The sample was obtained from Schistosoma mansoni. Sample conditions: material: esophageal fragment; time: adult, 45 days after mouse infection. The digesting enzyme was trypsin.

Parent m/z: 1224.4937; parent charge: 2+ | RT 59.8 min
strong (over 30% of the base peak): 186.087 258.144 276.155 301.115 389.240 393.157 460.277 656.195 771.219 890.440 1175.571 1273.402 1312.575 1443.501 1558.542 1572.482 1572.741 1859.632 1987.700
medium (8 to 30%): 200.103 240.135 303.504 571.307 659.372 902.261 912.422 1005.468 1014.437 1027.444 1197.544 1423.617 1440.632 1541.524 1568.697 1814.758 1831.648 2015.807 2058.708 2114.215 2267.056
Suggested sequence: NADMSDDMQQDAVDC(+57.02)AAQALEK with a sodium ion in place of a proton (+21.982 Da); the site is not settled
Estimated confidence: 90%
Close rivals: none close
Observed mass: 2446.973 Da
Annotated peaks:
186.09  b2+
200.10  AQ internal
258.14  y2-H2O+
276.16  y2+
301.12  b3+
389.24  y3+
460.28  y4+
571.31  y5-NH3+
659.37  y6+
890.44  y8+
1005.47  y9+
1175.57  y11+
1273.40  b11+
1312.58  y12+
1423.62  y13-NH3+
1440.63  y13+
1443.50  b13+
1541.52  b14-NH3+
1558.54  b14+
1568.70  y14+
1814.76  y16+